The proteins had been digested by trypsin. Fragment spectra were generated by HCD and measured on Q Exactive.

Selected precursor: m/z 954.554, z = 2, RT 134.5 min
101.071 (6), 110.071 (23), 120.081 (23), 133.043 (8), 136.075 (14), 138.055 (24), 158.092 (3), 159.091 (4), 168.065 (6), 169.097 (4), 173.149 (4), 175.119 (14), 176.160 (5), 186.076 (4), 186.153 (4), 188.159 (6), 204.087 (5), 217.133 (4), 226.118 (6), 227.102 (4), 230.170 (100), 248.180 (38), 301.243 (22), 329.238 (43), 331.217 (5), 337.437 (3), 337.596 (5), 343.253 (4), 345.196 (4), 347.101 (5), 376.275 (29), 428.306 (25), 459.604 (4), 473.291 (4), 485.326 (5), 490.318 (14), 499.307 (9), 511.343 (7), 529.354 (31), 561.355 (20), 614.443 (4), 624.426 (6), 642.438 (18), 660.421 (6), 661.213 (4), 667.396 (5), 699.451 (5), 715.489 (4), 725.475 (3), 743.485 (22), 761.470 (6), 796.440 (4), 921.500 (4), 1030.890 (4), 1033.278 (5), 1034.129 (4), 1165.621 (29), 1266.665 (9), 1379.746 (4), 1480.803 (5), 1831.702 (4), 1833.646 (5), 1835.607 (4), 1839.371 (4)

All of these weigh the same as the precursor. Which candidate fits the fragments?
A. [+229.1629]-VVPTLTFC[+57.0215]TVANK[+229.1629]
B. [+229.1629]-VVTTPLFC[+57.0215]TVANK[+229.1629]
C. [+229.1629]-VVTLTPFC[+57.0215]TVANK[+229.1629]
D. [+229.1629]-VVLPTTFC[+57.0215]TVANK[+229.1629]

Choice C, [+229.1629]-VVTLTPFC[+57.0215]TVANK[+229.1629]. Matched b and y ions stand at 9 for A, 11 for B, 15 for C and 9 for D.

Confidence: very strong
Ion assignments:
376.275	y(1)
490.318	y(2)
561.355	y(3)
660.421	y(4)
761.470	y(5)
921.500	y(6)
1165.621	y(8)
1266.665	y(9)
1379.746	y(10)
1480.803	y(11)
329.238	b(1)
428.306	b(2)
529.354	b(3)
642.438	b(4)
743.485	b(5)
473.291	y(2)-NH3
511.343	b(3)-H2O
624.426	b(4)-H2O
725.475	b(5)-H2O
301.243	a(1)
614.443	a(4)
715.489	a(5)
120.081	immonium F
133.043	immonium C(cam)
230.170	whole tag